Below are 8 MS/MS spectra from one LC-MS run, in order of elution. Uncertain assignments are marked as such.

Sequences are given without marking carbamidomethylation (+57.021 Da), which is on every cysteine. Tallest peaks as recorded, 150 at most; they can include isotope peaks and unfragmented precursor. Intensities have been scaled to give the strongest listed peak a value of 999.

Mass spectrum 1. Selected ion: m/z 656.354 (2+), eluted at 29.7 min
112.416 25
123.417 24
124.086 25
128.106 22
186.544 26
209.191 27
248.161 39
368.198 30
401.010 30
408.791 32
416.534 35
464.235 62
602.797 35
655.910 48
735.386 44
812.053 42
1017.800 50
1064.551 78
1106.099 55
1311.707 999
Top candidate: ARIEQHISETK
Confidence in the match: 0.90
Matched intensity: 72% | Precursor neutral mass: 1310.693 Da | Order taken from the database: A1-H6, S8-E9, T10-K11
Peak annotations:
y2	248.161
y4	464.235
b6	735.386
b6^2	368.198
b9	1064.551
p	1311.707

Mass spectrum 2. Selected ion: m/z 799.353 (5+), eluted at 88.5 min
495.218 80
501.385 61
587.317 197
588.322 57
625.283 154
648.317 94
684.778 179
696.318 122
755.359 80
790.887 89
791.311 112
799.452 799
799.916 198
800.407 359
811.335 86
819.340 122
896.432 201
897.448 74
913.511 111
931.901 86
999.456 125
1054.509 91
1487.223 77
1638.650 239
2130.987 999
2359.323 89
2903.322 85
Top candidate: CGNCDAHLGHVFPDGPQPTGERYCVNSASLAFSDEK
Confidence in the match: 0.60
Other possibilities: other (prob. 0.40)
Precursor neutral mass: 3991.729 Da
Peak annotations:
y5	625.283
y6	696.318
y8	896.432
y10	1054.509
y19	2130.987
b12^2	684.778
b15^2	819.340
b17^2	931.901
internal PDGPQ	495.218

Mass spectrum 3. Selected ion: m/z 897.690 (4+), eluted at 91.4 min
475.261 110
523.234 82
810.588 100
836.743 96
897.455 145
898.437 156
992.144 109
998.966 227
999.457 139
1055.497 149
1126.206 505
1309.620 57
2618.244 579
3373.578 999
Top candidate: TLNDAVEVKHADNALTFGPRDGYADGWAQAGTAR
Confidence in the match: 0.60
Other possibilities: other (prob. 0.40)
Precursor neutral mass: 3586.731 Da
Peak annotations:
y5	475.261
y19^2	998.966
y20^2	1055.497
y25	2618.244
y25^2	1309.620
y28^3	992.144
y32	3373.578

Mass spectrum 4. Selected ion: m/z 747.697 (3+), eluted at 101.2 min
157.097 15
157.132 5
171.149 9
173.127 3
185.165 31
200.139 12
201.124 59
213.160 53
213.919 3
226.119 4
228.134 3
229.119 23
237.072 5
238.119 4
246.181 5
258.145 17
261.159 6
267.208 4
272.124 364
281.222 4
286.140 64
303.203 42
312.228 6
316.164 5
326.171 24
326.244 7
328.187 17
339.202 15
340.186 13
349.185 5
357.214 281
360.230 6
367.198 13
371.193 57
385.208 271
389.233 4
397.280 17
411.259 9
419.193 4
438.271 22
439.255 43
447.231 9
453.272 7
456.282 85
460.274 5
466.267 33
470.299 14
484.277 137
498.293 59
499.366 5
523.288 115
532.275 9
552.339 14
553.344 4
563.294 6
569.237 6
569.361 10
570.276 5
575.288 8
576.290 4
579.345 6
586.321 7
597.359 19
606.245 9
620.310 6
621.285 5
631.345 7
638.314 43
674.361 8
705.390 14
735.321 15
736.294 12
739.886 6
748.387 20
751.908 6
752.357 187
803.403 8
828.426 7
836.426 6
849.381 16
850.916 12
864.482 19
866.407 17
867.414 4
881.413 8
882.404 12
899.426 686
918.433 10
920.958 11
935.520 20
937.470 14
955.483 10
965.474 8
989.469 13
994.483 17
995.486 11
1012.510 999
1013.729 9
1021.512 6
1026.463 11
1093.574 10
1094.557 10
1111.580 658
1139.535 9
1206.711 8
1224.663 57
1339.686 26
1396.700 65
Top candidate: ALCDQHGIMLIADEVQSGAGR
Confidence in the match: 0.60
Other possibilities: other (prob. 0.40)
Precursor neutral mass: 2240.069 Da
Peak annotations:
y5	447.231
y6	575.288
y7	674.361
y8	803.403
y9	918.433
y10	989.469
b9	1026.463
b10	1139.535
b10^2	570.276
a2	157.132
y6 iso1	576.290
Likely also present: VGDIVIFNDGYGVK, 2+, precursor 748.39. Ions: b2 157.097, y2 246.181, b3 272.124, y3 303.203, b4 385.208, y4 466.267, b5 484.277, y5 523.288, b6 597.359, y6 638.314, y7 752.357, y8 899.426, y9 1012.510, y10 1111.580, y11 1224.663, y12 1339.686

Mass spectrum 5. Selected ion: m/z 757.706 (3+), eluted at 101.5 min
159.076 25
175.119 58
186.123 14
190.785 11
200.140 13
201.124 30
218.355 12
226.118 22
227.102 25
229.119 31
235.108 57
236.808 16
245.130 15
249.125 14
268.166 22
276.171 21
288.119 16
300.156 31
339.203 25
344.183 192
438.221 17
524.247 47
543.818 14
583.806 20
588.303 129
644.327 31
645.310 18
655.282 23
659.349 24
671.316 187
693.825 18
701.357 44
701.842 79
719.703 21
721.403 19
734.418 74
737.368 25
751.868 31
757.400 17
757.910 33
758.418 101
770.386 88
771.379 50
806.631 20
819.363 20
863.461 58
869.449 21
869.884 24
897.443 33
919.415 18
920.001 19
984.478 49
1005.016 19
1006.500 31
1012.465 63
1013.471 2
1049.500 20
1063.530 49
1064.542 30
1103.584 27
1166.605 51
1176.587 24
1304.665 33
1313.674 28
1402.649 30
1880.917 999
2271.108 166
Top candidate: DFKPTRELNADDVVFSFDR
Confidence in the match: 0.90
Matched intensity: 52% | Precursor neutral mass: 2270.096 Da | Order taken from the database: D1-F2, P4-D11, S16-D18
Peak annotations:
y1	175.119
y4	524.247
y5	671.316
y6	770.386
y7	869.449
y8	984.478
y16	1880.917
y17^2	1005.016
b11^2	644.327
b12	1402.649
b12^2	701.842
a2	235.108
p	2271.108
internal FK	276.171

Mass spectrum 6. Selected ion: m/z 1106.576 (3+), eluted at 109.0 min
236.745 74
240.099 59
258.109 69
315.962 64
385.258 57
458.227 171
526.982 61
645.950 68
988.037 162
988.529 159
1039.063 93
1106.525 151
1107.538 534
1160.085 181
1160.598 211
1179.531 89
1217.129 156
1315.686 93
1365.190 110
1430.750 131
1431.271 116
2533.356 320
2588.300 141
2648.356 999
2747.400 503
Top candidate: TVEQIVDTIDQTPQSRPLPYSASITSTELK
Confidence in the match: 0.60
Other possibilities: other (prob. 0.40)
Precursor neutral mass: 3316.706 Da
Peak annotations:
y18^2	988.037
y21^2	1160.085
y23	2533.356
y24	2648.356
y25	2747.400
y26^2	1430.750
b4	458.227
y24-H2O^2	1315.686
y25-H2O^2	1365.190
internal EQ-H2O	240.099
internal EQ	258.109

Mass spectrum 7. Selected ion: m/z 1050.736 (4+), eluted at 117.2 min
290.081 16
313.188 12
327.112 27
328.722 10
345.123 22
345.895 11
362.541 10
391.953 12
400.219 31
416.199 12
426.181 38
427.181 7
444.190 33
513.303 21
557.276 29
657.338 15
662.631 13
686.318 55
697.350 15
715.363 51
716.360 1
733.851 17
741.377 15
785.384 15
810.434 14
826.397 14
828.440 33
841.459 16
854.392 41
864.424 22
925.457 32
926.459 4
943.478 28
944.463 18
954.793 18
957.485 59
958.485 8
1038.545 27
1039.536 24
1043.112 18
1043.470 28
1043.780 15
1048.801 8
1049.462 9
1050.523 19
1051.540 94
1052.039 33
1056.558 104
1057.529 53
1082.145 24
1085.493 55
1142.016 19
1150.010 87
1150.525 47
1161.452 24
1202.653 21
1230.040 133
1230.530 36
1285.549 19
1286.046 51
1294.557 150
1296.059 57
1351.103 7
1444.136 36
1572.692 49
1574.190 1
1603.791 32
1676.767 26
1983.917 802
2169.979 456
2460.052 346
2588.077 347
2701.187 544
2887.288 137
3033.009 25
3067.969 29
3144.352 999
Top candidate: LSQALSDIEVPCSVLECEGEPCLFVNRQDEFAATCR
Confidence in the match: 0.90
Matched intensity: 78% | Precursor neutral mass: 4198.915 Da | Order taken from the database: L1-A4, S6-D7, P11-C12, S13-V14, G19-E20, P21-F24, V25-D29, E30-R36
Peak annotations:
y7	854.392
y12^2	733.851
y16	1983.917
y18	2169.979
y18^2	1085.493
y19^2	1150.010
y20^2	1230.040
y21	2588.077
y21^2	1294.557
y22	2701.187
y22^2	1351.103
y24	2887.288
y24^2	1444.136
y26	3144.352
y26^2	1572.692
y26^3	1048.801
b4	400.219
b5	513.303
b7	715.363
b8	828.440
b9	957.485
b10	1056.558
y21-H2O^2	1285.549
y21-NH3^2	1286.046
b7-H2O	697.350
b8-H2O	810.434
b10-H2O	1038.545
b10-NH3	1039.536
internal EC	290.081
internal QAL	313.188
internal PCS-H2O	327.112
internal PCS	345.123
internal VPCS	444.190
internal PCSVL	557.276
internal PCSVLE	686.318
b7 iso1	716.360
b9 iso1	958.485

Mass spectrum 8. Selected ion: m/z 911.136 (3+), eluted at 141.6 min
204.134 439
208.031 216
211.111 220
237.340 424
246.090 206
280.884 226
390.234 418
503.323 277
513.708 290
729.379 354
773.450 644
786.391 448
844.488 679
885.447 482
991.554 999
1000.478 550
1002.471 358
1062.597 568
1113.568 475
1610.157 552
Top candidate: AGWQLTEVDLIEANEAFAAQALSVGK
Confidence in the match: 0.90
Matched intensity: 68% | Precursor neutral mass: 2730.386 Da | Order taken from the database: A1-E7, I11-E15, A19-A21, S23-V24, G25-K26
Peak annotations:
y2	204.134
y4	390.234
y5	503.323
y8	773.450
y9	844.488
y10	991.554
y11	1062.597
b7	786.391
b8	885.447
b9	1000.478
b10	1113.568

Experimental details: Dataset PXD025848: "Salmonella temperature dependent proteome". Sample: Salmonella enterica subsp. enterica serovar Typhimurium str. 14028S. Conditions of this sample: strain: 14028s (NCTC 12023); genotype: wild type; material: whole cell lysate; treatment: growth temperature 20 °C; medium: LB medium. The proteins had been digested by trypsin. Measured on Q Exactive.